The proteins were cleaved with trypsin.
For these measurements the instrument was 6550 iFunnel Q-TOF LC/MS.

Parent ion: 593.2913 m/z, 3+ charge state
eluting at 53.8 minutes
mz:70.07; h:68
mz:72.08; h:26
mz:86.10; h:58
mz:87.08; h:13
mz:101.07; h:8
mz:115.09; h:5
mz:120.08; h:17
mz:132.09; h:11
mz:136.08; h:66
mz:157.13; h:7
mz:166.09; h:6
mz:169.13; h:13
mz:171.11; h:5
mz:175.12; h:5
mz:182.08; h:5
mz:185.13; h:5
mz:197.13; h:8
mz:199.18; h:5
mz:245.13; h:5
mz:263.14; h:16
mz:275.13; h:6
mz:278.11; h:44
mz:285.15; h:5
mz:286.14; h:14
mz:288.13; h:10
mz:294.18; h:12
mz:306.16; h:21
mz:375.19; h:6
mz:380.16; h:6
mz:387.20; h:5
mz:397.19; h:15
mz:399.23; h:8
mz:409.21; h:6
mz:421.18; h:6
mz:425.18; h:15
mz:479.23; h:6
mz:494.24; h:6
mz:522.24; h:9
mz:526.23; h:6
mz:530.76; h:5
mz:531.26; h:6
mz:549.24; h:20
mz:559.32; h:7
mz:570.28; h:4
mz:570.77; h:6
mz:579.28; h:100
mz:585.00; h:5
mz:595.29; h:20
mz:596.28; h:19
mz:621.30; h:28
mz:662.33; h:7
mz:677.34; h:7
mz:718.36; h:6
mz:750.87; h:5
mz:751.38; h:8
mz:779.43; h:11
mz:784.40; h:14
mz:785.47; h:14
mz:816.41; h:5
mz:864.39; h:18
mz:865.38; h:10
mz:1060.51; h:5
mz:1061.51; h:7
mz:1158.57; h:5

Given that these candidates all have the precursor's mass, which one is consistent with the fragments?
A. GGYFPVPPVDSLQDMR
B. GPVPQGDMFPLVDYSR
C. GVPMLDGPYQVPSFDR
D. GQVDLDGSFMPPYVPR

Pick A, GGYFPVPPVDSLQDMR.

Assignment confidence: very high
Fragment ions: Imm-P at 70.07, Imm-V at 72.08, Imm-L/I at 86.10, Imm-Q at 101.07, Imm-F at 120.08, Imm-Y at 136.08, y1 at 175.12, y4^2 at 275.13, b3 at 278.11, int(PVP) at 294.18, y2 at 306.16, y6^2 at 375.19, a4 at 397.19, y3 at 421.18, b4 at 425.18, a5 at 494.24, b5 at 522.24, y9^2 at 530.76, y9^2 iso1 at 531.26, y4 at 549.24, y10-H2O^2 at 570.28, y10-NH3^2 at 570.77, y10^2 at 579.28, b6 at 621.30, y5 at 662.33, y12^2 at 677.34, b7 at 718.36, y13^2 at 750.87, y7 at 864.39, y9 at 1060.51, y9 iso1 at 1061.51